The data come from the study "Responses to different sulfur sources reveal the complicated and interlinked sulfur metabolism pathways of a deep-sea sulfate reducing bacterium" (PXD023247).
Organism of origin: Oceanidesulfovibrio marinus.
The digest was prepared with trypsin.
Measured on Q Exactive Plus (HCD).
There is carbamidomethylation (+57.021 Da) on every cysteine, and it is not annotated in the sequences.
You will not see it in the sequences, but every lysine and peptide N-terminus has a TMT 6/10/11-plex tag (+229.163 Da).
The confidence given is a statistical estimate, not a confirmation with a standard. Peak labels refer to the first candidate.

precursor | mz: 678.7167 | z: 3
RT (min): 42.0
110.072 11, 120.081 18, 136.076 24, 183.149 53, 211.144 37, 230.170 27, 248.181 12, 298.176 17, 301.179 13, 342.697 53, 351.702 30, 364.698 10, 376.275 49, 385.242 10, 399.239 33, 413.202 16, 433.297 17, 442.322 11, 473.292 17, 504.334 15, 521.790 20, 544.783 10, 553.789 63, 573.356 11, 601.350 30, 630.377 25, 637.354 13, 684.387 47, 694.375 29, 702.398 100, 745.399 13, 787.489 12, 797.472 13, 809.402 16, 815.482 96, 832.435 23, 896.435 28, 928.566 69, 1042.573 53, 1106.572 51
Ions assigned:
376.275	y1 +K
637.354	y4 +GGM(ox)
694.375	y5 +G
809.402	y6 +D
896.435	y7 +S
1106.572	y9 +PL
553.789	y9²⁺
473.292	b3 +GSV
601.350	b4 +Q
702.398	b5 +T
815.482	b6 +I
928.566	b7 +I
630.377	y5-CH4SO
745.399	y6-CH4SO
832.435	y7-CH4SO
1042.573	y9-CH4SO
521.790	y9-CH4SO²⁺
544.783	y9-H2O²⁺
684.387	b5-H2O
797.472	b6-H2O
573.356	a4
787.489	a6
183.149	internal IP-CO
211.144	internal IP
298.176	internal PLS
413.202	internal PLSD
230.170	cleaved tag
Suggested sequence: GSVQTIIPLSDGGGM(ox)K
Posterior probability: 99%
Chemical formula: C82[13C]8H154N20[15N]2O28S | Calculated mass: 2033.1233 Da | Precursor mass error: +2.5 ppm | Explained intensity: 79% | Observed mass: 2033.128 Da | Order not shown by the fragments: G1-V3, P8-L9, G13-M15